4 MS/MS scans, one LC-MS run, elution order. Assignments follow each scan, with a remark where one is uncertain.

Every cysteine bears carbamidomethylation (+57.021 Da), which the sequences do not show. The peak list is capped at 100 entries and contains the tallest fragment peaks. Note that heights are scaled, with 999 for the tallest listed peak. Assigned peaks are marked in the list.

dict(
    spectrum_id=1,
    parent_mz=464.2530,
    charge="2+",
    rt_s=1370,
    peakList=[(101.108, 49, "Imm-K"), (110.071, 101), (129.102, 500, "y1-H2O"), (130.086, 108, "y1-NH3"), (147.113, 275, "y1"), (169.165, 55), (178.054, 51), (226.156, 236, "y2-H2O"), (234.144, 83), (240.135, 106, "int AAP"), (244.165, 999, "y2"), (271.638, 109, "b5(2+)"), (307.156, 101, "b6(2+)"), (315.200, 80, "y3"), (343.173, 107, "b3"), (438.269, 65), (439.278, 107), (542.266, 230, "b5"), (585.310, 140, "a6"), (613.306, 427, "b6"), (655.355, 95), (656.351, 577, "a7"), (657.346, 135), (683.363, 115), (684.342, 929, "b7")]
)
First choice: RAN(deam)AQAAPK
Est. probability: 90%
Close rivals: nothing close
Chemical formula: C38H66N14O13; Theoretical neutral mass: 926.4934 Da; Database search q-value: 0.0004

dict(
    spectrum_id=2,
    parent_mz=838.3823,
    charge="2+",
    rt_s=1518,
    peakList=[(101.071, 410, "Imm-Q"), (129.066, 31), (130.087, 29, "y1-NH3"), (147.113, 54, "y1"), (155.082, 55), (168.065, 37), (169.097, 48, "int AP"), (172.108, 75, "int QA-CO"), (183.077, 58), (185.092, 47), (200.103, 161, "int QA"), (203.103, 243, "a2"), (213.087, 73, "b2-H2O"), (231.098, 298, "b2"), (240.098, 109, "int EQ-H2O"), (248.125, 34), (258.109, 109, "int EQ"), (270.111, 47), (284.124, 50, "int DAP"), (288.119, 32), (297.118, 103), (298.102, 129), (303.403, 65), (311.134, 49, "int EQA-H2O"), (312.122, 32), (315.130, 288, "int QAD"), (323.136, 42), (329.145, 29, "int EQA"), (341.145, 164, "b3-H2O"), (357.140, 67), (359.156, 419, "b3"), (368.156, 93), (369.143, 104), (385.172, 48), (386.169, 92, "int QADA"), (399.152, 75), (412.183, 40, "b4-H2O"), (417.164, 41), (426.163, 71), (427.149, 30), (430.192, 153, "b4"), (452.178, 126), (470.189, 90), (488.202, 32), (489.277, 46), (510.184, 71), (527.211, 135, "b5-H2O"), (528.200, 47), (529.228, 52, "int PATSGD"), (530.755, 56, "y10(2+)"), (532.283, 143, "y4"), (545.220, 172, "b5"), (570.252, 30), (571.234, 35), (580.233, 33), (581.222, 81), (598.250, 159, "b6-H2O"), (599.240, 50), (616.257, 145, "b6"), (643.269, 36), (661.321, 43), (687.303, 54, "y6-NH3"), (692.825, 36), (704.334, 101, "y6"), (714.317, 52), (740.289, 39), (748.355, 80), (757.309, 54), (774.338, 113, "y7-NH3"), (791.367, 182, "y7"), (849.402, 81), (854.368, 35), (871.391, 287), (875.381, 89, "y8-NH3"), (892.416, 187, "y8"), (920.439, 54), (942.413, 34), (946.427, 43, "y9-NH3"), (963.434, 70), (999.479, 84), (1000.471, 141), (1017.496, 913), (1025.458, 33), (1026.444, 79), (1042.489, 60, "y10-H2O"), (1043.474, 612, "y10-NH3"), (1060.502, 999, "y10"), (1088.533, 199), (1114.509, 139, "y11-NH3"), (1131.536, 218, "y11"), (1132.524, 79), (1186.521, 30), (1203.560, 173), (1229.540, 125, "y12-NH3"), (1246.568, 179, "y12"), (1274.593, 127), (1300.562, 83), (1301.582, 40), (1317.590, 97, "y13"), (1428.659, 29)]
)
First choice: TEQADAPATSGDNN(deam)RK
Est. probability: 40%
Close rivals: TEQADAPATSGDN(deam)NRK [35%]; TEQADAPATSGDNNR(cit)K [10%]

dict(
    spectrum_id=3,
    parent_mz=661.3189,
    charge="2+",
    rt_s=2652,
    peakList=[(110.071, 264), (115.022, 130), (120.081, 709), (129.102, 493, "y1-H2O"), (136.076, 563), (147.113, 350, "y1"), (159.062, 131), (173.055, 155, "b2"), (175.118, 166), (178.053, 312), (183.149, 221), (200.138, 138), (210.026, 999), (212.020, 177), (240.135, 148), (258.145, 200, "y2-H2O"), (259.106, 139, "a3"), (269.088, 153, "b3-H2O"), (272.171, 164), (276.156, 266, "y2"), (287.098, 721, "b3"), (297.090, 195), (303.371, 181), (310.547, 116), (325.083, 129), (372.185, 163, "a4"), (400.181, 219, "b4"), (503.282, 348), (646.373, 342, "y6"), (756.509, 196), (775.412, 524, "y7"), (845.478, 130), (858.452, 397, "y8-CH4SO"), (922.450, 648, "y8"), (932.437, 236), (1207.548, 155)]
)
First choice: N(deam)GNIM(ox)EGSLLEK
Est. probability: 98%
Close rivals: nothing close
Chemical formula: C54H92N14O22S; Theoretical neutral mass: 1320.6231 Da; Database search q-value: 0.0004

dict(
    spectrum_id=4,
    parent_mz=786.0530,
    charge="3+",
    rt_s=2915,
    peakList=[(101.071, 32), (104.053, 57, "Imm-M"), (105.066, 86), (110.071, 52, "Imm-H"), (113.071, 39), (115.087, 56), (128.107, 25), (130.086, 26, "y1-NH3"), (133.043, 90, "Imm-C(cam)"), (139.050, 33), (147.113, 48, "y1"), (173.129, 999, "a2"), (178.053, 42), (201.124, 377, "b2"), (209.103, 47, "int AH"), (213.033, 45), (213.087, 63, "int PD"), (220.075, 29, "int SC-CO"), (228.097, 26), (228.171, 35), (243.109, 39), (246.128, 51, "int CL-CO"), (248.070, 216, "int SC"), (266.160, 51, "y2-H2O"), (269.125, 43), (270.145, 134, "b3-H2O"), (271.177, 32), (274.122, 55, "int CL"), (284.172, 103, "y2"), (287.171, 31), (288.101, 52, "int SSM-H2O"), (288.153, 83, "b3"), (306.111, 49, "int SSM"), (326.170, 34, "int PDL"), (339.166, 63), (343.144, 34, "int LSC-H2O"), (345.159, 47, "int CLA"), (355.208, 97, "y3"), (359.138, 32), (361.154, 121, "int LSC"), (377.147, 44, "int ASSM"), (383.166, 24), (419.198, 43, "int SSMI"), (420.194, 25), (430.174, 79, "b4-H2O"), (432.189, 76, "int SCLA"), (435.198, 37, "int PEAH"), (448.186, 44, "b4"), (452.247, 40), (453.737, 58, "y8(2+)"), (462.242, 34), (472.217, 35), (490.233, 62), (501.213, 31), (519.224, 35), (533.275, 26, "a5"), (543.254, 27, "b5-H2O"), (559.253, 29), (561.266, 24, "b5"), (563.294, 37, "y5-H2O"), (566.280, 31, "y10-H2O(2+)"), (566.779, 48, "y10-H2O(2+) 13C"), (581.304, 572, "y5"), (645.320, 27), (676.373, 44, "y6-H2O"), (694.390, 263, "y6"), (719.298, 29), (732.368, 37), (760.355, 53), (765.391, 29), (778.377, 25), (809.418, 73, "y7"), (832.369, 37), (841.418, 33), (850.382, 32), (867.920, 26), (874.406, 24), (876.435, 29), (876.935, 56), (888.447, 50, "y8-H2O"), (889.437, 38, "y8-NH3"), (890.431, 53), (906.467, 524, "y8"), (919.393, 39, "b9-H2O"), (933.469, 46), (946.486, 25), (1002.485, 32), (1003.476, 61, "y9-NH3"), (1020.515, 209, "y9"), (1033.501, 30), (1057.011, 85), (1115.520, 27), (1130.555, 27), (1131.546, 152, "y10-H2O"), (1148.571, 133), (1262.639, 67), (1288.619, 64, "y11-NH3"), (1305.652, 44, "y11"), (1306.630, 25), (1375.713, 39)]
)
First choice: SLSCLASSMIRQ(deam)NPDLPEAHK selected as M+1
Est. probability: 45%
Close rivals: SLSCLASSMIRQN(deam)PDLPEAHK selected as M+1 [40%]; SLSCLASSMIRQNPDLPEAHK selected as M+2 [10%]

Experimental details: The protease used was trypsin. The spectra come from Q Exactive, and fragmentation was by HCD.